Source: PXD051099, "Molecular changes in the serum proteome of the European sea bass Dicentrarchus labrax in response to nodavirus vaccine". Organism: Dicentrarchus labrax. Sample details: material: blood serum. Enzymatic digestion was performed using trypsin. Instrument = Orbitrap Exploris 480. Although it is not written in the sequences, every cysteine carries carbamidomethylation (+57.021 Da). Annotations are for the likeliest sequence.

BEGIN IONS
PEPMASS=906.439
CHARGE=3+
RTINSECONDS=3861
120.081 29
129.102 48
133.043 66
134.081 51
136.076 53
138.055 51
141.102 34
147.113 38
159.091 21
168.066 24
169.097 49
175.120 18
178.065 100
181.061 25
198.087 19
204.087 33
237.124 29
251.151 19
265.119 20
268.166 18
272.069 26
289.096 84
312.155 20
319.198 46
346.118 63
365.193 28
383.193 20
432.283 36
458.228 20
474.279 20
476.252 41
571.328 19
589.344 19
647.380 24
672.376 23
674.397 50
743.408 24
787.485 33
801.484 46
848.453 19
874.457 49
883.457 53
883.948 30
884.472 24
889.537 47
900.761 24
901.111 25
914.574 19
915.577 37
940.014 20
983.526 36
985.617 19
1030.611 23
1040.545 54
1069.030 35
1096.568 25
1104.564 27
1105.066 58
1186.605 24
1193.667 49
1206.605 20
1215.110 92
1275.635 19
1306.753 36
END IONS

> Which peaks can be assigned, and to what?
147.113 -> y1+, 474.279 -> y4+, 674.397 -> y6+, 787.485 -> y7+, 915.577 -> y8+, 1030.611 -> y9+, 1193.667 -> y10+, 1306.753 -> y11+, 883.457 -> y15++, 940.014 -> y16++, 983.526 -> y17++, 1040.545 -> y18++, 1105.066 -> y19++, 1186.605 -> y20++, 1215.110 -> y21++, 289.096 -> b2+, 346.118 -> b3+, 129.102 -> y1-H2O+, 874.457 -> y15-H2O++, 1096.568 -> y19-NH3++, 1206.605 -> y21-NH3++, 272.069 -> b2-NH3+, 133.043 -> a1+, 900.761 -> prec-NH3+++, 136.076 -> imm Y

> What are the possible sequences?
- CQGYENSLAECVIYDKISLGNRK	0.99

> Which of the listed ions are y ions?
y1, y4, y6, y7, y8, y9, y10, y11, y15, y16, y17, y18, y19, y20 and y21.

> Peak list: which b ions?
b2 and b3.